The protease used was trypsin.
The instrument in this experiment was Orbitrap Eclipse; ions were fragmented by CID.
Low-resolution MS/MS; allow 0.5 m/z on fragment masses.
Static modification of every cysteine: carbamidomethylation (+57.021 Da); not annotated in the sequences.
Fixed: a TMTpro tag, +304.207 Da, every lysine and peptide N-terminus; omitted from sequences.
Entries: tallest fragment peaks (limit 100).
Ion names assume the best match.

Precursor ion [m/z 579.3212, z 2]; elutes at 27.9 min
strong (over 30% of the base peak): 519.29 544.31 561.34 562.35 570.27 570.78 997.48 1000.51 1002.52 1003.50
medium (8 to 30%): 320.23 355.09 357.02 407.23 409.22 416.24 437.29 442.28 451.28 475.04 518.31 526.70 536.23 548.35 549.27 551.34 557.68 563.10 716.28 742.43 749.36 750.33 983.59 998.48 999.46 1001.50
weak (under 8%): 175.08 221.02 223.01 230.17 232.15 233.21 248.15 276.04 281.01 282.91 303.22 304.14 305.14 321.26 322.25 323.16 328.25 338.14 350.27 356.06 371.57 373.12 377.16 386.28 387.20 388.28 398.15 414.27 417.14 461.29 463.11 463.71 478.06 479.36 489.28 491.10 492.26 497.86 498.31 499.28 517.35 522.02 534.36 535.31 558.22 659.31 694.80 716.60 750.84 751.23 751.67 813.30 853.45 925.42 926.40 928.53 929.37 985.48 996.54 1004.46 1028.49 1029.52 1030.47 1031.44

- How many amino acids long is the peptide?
  It contains 8 residues.

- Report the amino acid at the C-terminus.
  The residue is arginine (R).

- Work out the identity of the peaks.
  y1+ +R 175.08, y2+ +G 232.15, y4+ +AL 416.24, y6+ +NE 659.31, y7+ +G 716.28, b1+ +H 442.28, b2+ +G 499.28, b4+ +NE 742.43, b5+ +A 813.30, b5++ 407.23, b6+ +L 926.40, b7+ +G 983.59, a1+ 414.27, parent-H2O++ 570.27, y4+ 13C 417.14

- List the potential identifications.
  HGNEALGR
Probability correct: 0.99